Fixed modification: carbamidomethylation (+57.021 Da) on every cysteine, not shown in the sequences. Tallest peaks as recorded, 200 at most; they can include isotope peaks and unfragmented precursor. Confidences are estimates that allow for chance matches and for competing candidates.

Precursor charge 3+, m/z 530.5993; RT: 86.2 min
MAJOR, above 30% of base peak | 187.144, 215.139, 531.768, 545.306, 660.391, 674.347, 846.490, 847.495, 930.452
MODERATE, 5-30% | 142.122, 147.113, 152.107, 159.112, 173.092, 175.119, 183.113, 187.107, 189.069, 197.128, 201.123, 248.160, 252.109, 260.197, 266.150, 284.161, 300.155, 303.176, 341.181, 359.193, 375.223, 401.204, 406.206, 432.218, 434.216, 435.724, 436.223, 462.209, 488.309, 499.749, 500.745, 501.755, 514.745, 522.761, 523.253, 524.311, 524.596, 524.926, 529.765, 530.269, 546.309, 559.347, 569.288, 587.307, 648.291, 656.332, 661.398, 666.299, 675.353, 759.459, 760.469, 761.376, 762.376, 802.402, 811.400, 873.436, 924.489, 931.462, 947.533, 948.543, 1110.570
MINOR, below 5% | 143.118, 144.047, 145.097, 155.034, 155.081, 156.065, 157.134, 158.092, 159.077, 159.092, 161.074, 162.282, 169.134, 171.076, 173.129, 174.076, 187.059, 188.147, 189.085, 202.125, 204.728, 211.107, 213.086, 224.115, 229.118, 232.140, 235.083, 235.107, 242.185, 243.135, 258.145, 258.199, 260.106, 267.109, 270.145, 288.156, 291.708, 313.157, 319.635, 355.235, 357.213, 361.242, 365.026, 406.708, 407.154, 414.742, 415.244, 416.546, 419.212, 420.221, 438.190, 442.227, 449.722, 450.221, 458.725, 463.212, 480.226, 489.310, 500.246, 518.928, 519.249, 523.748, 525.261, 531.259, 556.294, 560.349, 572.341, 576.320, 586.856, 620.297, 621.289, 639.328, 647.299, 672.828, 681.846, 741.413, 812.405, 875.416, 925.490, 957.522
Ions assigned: y1 at 175.12 | y2 at 232.14 | y3 at 303.18 | y4 at 432.22 | y5 at 545.31 | y6 at 674.35 | y7 at 811.40 | y7++ at 406.21 | y8 at 924.49 | y9 at 1110.57 | y10+++ at 416.55 | b2 at 229.12 | b4 at 480.23 | b5 at 666.30 | b7++ at 458.73 | b8++ at 523.25 | y1-NH3 at 158.09 | y6-H2O at 656.33 | y11-NH3++ at 672.83 | b2-H2O at 211.11 | b4-H2O at 462.21 | b5-H2O at 648.29 | b6-H2O at 761.38 | b7-H2O++ at 449.72 | a2 at 201.12 | precursor-H2O+++ at 524.60 | precursor-NH3+++ at 524.93 | internal-NHW at 438.19 | imm. W at 159.09 | a2 13C at 202.13 | y7++ 13C at 406.71 | b7-H2O++ 13C at 450.22 | b4-H2O 13C at 463.21 | precursor-NH3+++ 13C at 525.26 | y5 13C at 546.31 | y6 13C at 675.35 | y7 13C at 812.41 | y8 13C at 925.49
Candidates, best first:
1. EVNHWLHELEAGR | 0.99
Modified residues: none; Elemental formula: C70H104N22O21; Mass error: +0.9 ppm; Bonds covered: 11 of 12; Protein match: alcohol dehydrogenase (B9G79_05205, A0A1Z3N6D6); Residues: 311-323; Residues the ladder does not order: E1-V2
Probably mixed in: LTSVTAIDLK/2 at m/z 530.82, with y1 at 147.11 | b2 at 215.14 | y2 at 260.20 | y3 at 375.22 | y4 at 488.31 | y5 at 559.35 | y6 at 660.39 | y7 at 759.46 | y8 at 846.49 | y9 at 947.53

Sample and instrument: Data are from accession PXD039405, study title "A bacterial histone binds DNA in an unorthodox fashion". The study tests whether the histone-fold protein Bd0055 is an abundant chromatin component in the predatory bacterium Bdellovibrio bacteriovorus. Label-free proteomics was done on whole cell extracts of attack-phase cells and on sucrose-gradient fractions (soluble top fraction versus nucleoid fraction) to measure protein abundance and nucleoid enrichment. This deposit holds whole cell extract runs and top-fraction runs, each in duplicate. Recorded for this sample: organism: Bdellovibrio bacteriovorus; material: cells; extract: whole cell extract; method: Q Exactive, HCD, 120 min gradient. Peptides were produced with trypsin as the protease. Fragmentation was carried out by HCD.